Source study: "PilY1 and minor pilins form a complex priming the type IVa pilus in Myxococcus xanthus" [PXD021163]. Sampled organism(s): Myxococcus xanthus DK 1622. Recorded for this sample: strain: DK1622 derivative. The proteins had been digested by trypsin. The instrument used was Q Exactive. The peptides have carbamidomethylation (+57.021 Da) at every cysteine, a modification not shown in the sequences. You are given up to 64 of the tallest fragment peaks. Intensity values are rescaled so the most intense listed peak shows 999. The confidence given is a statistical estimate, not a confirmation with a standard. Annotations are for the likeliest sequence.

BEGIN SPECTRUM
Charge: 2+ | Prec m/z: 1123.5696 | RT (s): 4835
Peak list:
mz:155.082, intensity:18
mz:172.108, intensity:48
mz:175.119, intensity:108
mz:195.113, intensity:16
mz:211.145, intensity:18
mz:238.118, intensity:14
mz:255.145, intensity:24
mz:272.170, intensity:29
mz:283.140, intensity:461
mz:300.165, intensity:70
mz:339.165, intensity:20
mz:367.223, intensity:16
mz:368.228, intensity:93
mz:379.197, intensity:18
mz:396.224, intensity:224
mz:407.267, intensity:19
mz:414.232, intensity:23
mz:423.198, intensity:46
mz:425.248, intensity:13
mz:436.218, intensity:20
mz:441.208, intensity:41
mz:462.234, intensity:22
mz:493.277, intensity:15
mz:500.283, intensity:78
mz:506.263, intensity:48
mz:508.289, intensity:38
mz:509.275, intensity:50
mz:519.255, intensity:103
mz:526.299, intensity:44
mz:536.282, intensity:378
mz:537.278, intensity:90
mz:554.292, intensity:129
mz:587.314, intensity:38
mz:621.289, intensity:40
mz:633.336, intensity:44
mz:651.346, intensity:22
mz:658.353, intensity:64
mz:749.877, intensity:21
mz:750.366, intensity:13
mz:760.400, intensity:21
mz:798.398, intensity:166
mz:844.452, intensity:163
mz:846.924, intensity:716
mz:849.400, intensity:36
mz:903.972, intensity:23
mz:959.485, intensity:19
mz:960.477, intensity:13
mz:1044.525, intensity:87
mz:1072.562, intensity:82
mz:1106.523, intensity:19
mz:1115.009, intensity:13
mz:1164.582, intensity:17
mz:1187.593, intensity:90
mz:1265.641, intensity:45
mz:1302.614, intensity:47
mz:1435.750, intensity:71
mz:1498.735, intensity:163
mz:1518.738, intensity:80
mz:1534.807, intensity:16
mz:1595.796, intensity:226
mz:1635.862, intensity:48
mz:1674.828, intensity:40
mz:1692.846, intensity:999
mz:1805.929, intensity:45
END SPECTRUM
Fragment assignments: 175.119: y1 +R; 500.283: y4 +PLD; 587.314: y5 +S; 658.353: y6 +A; 844.452: y8 +SV; 959.485: y9 +D; 1072.562: y10 +I; 1187.593: y11 +D; 1302.614: y12 +D; 1498.735: y14 +PV; 749.877: y14++; 1595.796: y15 +P; 798.398: y15++; 1692.846: y16 +P; 846.924: y16++; 1805.929: y17 +L; 1044.525: y20++ +PGQ; 441.208: b5; 554.292: b6 +L; 651.346: b7 +P; 1674.828: y16-H2O; 238.118: b3-H2O; 423.198: b5-H2O; 536.282: b6-H2O; 633.336: b7-H2O; 526.299: a6; 155.082: int PG; 195.113: int PP; 211.145: int LP; 283.140: int PGQ; 396.224: int PGQL; 493.277: int PGQLP; 506.263: int PPPVD; 621.289: int PPPVDD
Peptide: GTPGQLPPPVDDIDSVASPLDR
P(correct): 0.99
Precursor error: +0.9 ppm
Intensity explained: 81%
Bonds covered: 14 of 21
Protein: Luciferase-like monooxygenase (MXAN_5094, Q1D275)
Residues: 248-269
Observed mass: 2245.125 Da
Order not shown by the fragments: G1-T2, P3-Q5, P9-V10, S15-V16, P19-D21